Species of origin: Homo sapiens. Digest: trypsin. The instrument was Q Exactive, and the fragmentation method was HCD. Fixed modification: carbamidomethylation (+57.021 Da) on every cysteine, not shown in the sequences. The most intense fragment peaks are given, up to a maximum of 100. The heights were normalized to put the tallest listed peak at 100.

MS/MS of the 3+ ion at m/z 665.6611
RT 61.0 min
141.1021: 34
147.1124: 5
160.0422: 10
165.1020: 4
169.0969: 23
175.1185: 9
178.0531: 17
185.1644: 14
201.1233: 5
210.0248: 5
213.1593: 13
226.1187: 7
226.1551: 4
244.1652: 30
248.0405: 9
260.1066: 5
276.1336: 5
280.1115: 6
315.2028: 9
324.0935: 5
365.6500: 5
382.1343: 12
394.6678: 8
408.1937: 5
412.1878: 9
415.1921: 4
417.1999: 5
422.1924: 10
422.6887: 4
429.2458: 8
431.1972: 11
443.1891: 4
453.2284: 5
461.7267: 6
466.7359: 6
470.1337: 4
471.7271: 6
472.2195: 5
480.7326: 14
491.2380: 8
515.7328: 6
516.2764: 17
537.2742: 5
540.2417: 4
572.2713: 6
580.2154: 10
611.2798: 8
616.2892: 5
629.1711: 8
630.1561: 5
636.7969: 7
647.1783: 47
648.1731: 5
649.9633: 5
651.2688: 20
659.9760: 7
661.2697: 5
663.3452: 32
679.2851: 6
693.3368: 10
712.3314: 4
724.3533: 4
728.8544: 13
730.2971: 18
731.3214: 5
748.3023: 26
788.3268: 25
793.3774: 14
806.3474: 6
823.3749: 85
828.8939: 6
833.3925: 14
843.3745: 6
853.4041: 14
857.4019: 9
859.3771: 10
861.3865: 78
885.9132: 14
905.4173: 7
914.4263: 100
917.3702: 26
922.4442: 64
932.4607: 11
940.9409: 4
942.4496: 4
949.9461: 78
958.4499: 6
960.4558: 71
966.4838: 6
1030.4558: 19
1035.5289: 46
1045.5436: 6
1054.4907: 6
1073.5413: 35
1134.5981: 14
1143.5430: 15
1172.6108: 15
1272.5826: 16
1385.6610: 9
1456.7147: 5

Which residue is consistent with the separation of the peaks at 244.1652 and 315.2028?
The peaks are 71.0376 apart, matching alanine (A) with residue mass 71.0371.

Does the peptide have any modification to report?
No modification to report.

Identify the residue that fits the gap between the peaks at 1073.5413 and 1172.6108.
With a residue mass of 99.0684, valine (V) matches the gap of 99.0695.

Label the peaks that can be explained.
147.1124 y1+ +K
244.1652 y2+ +P
315.2028 y3+ +A
429.2458 y4+ +N
516.2764 y5+ +S
663.3452 y6+ +F
823.3749 y7+ +C
412.1878 y7++
922.4442 y8+ +V
461.7267 y8++
1035.5289 y9+ +L
1134.5981 y10+ +V
661.2697 b6+
748.3023 b7+ +S
861.3865 b8+ +I
431.1972 b8++
960.4558 b9+ +V
480.7326 b9++
1073.5413 b10+ +L
537.2742 b10++
1172.6108 b11+ +V
226.1551 y2-H2O+
806.3474 y7-NH3+
905.4173 y8-NH3+
730.2971 b7-H2O+
365.6500 b7-H2O++
843.3745 b8-H2O+
422.1924 b8-H2O++
422.6887 b8-NH3++
942.4496 b9-H2O+
471.7271 b9-H2O++
472.2195 b9-NH3++
833.3925 a8+
932.4607 a9+
1045.5436 a10+
141.1021 int AP-CO
169.0969 int AP
185.1644 int IV-CO
201.1233 int SI
213.1593 int IV
260.1066 int VC

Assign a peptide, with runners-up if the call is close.
GSRDNMSIVLVCFSNAPK (prob. 99%)

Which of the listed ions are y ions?
y1, y2, y3, y4, y5, y6, y7, y8, y9 and y10.

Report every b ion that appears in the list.
b6, b7, b8, b9, b10 and b11.

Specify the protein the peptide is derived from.
Protein phosphatase 1B (PPM1B, O75688), residues 283 to 300.